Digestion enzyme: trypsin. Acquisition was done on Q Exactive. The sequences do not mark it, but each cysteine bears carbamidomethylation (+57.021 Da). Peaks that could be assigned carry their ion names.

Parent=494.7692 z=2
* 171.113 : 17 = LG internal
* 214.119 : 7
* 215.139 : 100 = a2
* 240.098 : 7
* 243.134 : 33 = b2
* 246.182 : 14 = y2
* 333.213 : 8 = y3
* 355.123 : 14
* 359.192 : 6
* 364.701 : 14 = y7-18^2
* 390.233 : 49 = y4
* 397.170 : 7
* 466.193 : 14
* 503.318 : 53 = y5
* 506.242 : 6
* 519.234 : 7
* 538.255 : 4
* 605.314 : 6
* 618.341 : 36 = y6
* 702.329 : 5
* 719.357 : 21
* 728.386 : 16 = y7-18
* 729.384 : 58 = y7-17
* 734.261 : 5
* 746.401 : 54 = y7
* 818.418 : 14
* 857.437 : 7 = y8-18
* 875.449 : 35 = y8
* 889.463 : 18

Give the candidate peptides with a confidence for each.
  LEQDLGSVK 99%

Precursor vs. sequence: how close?
By calculation the m/z is 494.7691, which means an error of +0.2 ppm.

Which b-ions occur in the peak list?
b2.

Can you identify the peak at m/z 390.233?
The peak at m/z 390.233 is the ion y4, which here means the last 4 residues (GSVK), charge 1+.

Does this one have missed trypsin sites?
No missed cleavages.